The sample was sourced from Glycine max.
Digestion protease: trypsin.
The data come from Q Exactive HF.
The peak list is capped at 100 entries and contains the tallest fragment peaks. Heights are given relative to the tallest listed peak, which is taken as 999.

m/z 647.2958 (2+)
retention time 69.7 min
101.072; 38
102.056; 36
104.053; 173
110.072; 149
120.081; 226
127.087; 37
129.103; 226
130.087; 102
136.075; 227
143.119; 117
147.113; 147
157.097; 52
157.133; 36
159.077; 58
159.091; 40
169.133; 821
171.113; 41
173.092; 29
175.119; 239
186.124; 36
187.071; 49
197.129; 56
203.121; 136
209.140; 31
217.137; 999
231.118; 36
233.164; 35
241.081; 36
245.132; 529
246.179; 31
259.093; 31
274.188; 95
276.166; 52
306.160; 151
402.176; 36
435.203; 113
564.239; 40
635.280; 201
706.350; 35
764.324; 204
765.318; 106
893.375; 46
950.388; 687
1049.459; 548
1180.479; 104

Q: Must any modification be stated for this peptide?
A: Negative.

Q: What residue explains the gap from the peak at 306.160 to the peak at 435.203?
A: The spacing of 129.043 matches glutamate (E), whose residue mass is 129.043.

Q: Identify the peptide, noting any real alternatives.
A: IMVGEEAEEMR
P(correct): 0.99

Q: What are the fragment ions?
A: a2 (217.137), y8 (950.388), y9 (1049.459), b2 (245.132), y1 (175.119), int VG-CO (129.103), y6 (764.324), y5 (635.280), immonium M (104.053), y2 (306.160), int MV-CO (203.121), y3 (435.203), int GE-CO (159.077), int VG (157.097), int GE (187.071), y7 (893.375), y4 (564.239), int MV (231.118), int EE-H2O (241.081), immonium E (102.056), int EE (259.093)

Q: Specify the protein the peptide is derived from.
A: Glycosyltransferase (LOC100816053, I1JE17), residues 429 to 439.

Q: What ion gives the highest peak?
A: It is a2 at m/z 217.137: the first 2 residues (IM), charge 1+, minus CO.

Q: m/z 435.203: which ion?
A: Ion: y3. m/z: 435.203. Corresponds to the last 3 residues (EMR), charge 1+.